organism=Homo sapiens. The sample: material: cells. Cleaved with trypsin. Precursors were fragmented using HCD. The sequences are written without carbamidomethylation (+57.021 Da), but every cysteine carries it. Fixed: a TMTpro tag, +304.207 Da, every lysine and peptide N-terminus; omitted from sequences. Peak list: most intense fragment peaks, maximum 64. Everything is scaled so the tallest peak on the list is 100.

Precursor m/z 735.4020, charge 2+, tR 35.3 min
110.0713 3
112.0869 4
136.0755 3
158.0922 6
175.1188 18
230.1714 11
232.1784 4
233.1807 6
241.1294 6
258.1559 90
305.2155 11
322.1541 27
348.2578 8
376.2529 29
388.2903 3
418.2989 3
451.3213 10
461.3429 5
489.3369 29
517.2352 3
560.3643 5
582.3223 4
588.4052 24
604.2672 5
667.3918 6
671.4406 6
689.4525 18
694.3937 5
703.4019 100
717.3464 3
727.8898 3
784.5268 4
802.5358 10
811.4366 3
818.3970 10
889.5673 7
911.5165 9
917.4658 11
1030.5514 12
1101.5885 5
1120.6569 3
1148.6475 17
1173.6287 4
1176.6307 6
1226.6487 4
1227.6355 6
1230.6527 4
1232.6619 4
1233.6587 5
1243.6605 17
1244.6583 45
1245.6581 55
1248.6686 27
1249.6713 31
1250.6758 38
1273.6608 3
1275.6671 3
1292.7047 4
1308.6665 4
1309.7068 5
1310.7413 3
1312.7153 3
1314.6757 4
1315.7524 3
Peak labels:
- y1 +R, 175.12
- y2 +M[+15.9949], 322.15
- b1 +A, 376.25
- b2 +L, 489.34
- b3 +V, 588.41
- b4 +T, 689.45
- b5 +L, 802.54
- b6 +S, 889.57
- b9 +SGD, 1148.65
- y1-17, 158.09
- y2-64, 258.16
- y5-64, 517.24
- y6-64, 604.27
- y8-64, 818.40
- y9-64, 917.47
- y10-64, 1030.55
- b4-18, 671.44
- b5-18, 784.53
- a1, 348.26
- a2, 461.34
- a9, 1120.66
- parent-64^2, 703.40
- immonium R-17, 112.09
- cleaved tag, 305.22
Proposed sequence: ALVTLSSGDM[+15.9949]R
Confidence in the match: 0.99
Chemical formula: C55[13C]7H109N15[15N]2O21S
Theoretical neutral mass: 1468.7880 Da
Matched intensity: 55%
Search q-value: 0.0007
Organism: Homo sapiens
Order not fixed by the main ion series: S7-D9